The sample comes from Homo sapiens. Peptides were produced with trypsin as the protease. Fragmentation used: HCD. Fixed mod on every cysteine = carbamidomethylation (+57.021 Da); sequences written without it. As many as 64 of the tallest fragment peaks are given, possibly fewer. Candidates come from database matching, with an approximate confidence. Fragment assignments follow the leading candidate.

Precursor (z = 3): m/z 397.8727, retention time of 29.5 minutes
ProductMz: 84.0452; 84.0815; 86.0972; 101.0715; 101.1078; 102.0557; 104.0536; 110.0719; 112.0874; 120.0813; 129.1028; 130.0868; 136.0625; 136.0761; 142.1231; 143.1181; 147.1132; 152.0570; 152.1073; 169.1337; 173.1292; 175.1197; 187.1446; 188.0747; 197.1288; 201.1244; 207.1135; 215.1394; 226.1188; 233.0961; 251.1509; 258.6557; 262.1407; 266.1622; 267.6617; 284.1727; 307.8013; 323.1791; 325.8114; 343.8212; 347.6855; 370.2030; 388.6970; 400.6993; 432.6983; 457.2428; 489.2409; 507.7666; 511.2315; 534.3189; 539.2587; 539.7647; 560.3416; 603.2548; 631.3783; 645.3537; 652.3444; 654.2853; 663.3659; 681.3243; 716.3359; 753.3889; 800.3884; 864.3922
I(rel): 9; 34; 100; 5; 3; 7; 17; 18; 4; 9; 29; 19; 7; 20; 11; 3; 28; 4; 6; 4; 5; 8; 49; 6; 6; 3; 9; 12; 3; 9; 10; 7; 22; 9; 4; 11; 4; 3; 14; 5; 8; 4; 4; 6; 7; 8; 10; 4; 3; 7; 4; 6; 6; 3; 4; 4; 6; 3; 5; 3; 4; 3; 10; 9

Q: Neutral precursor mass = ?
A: First m/z − 1.00728, then × 3: 1190.596 Da.

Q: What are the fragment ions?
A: 147.1132 is y1, 262.1407 is y2, 864.3922 is y7, 432.6983 is y7²⁺, 489.2409 is y8²⁺, 539.7647 is y9²⁺, 215.1394 is b2, 129.1028 is y1-H2O, 130.0868 is y1-NH3, 800.3884 is y7-CH4SO, 400.6993 is y7-CH4SO²⁺, 457.2428 is y8-CH4SO²⁺, 507.7666 is y9-CH4SO²⁺, 197.1288 is b2-H2O, 187.1446 is a2, 173.1292 is int LS-CO, 201.1244 is int LS, 84.0815 is K-NH3 immonium, 86.0972 is L/I immonium, 101.1078 is K immonium, 104.0536 is M immonium, 112.0874 is R-NH3 immonium

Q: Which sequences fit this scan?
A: LTLSM(+15.99)RPDDK - near certain

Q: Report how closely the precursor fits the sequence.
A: The expected m/z is 397.8728, making the error -0.2 ppm.

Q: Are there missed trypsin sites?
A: None were missed.